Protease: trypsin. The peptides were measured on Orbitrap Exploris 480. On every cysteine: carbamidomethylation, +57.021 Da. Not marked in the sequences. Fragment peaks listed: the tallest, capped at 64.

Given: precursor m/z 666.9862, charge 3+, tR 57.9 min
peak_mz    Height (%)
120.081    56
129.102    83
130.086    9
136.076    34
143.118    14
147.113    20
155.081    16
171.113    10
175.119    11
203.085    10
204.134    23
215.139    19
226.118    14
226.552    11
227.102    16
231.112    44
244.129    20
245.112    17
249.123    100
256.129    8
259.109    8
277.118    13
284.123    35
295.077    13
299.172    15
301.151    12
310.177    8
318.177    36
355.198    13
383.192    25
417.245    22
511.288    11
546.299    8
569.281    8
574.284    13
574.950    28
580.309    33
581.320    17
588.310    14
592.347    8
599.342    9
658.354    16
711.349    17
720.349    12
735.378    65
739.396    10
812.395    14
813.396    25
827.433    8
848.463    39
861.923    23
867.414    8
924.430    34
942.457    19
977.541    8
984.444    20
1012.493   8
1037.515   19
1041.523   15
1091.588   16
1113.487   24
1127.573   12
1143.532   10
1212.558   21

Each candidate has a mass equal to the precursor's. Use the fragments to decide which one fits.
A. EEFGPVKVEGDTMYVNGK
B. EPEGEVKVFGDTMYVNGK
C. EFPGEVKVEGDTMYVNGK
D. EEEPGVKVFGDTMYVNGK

C
The b and y ions that match come to 11 for A, 9 for B, 13 for C and 8 for D.

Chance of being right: 99%
Ion assignments:
- 120.081: F immonium
- 129.102: y(1)-H2O
- 130.086: y(1)-NH3
- 136.076: Y immonium
- 147.113: y(1)
- 204.134: y(2)
- 249.123: a(2)
- 259.109: b(2)-H2O
- 277.118: b(2)
- 284.123: PGE internal
- 301.151: y(3)-NH3
- 318.177: y(3)
- 383.192: PGEV internal
- 417.245: y(4)
- 511.288: PGEVK internal
- 574.950: y(16)+++
- 580.309: y(5)
- 711.349: y(6)
- 812.395: y(7)
- 813.396: y(15)++
- 861.923: y(16)++
- 984.444: y(9)
- 1113.487: y(10)
- 1212.558: y(11)